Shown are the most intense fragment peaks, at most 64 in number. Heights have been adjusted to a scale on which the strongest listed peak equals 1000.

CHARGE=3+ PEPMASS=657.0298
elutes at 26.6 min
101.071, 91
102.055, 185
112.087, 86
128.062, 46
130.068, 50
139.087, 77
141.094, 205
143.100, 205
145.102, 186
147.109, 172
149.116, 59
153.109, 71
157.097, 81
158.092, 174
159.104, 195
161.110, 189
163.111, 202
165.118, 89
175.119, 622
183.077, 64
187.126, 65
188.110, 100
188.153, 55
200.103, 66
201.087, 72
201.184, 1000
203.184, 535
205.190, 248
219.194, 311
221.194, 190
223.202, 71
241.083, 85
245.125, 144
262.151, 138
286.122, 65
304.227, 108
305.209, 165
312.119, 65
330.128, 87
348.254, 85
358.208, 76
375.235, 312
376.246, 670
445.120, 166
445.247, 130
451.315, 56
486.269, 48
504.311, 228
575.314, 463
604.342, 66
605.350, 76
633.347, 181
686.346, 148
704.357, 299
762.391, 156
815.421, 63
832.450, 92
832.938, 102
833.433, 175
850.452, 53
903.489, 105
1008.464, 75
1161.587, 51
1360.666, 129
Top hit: (itraq8)-AQEEAK(itraq8)EAELSR - 0.99
Modifications: an iTRAQ 8-plex tag on the N-terminus and an iTRAQ 8-plex tag on K6
Calculated monoisotopic mass: 1968.0737 Da
Mass error: -3.1 ppm
Explained intensity: 45%
Bonds covered: 10 of 11
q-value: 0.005
Source protein: DnaJ heat shock protein family (Hsp40) member C9 (Dnajc9, A0ABK0KXH0)
Stretches of unproven order: A8-E9
Interpreted peaks:
101.071, 91 <immonium Q>
102.055, 185 <immonium E>
112.087, 86 <immonium R-17>
128.062, 46 <unknown>
130.068, 50 <unknown>
139.087, 77 <unknown>
141.094, 205 <unknown>
143.100, 205 <unknown>
145.102, 186 <unknown>
147.109, 172 <unknown>
149.116, 59 <unknown>
153.109, 71 <unknown>
157.097, 81 <unknown>
158.092, 174 <y(1)-17>
159.104, 195 <unknown>
161.110, 189 <unknown>
163.111, 202 <unknown>
165.118, 89 <unknown>
175.119, 622 <y(1)>
183.077, 64 <unknown>
187.126, 65 <unknown>
188.110, 100 <unknown>
188.153, 55 <unknown>
200.103, 66 <unknown>
201.087, 72 <unknown>
201.184, 1000 <unknown>
203.184, 535 <unknown>
205.190, 248 <unknown>
219.194, 311 <unknown>
221.194, 190 <unknown>
223.202, 71 <unknown>
241.083, 85 <unknown>
245.125, 144 <y(2)-17>
262.151, 138 <y(2)>
286.122, 65 <unknown>
304.227, 108 <unknown>
305.209, 165 <tag ion>
312.119, 65 <int(EEA-18)>
330.128, 87 <int(EEA)>
348.254, 85 <a(1)>
358.208, 76 <y(3)-17>
375.235, 312 <y(3)>
376.246, 670 <b(1)>
445.120, 166 <unknown>
445.247, 130 <unknown>
451.315, 56 <unknown>
486.269, 48 <y(4)-18>
504.311, 228 <b(2)>
575.314, 463 <y(5)>
604.342, 66 <y(8)(2+)>
605.350, 76 <a(3)>
633.347, 181 <b(3)>
686.346, 148 <y(6)-18>
704.357, 299 <y(6)>
762.391, 156 <b(4)>
815.421, 63 <b(5)-18>
832.450, 92 <unknown>
832.938, 102 <unknown>
833.433, 175 <b(5)>
850.452, 53 <unknown>
903.489, 105 <unknown>
1008.464, 75 <unknown>
1161.587, 51 <unknown>
1360.666, 129 <unknown>

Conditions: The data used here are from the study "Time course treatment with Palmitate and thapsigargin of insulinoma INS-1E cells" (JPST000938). The analysed material came from Rattus rattus. The sample: material: INS-1E insulinoma cells; strain: INS-1E. Cleavage enzyme: trypsin. How were the spectra acquired? On LTQ Orbitrap Velos, using HCD.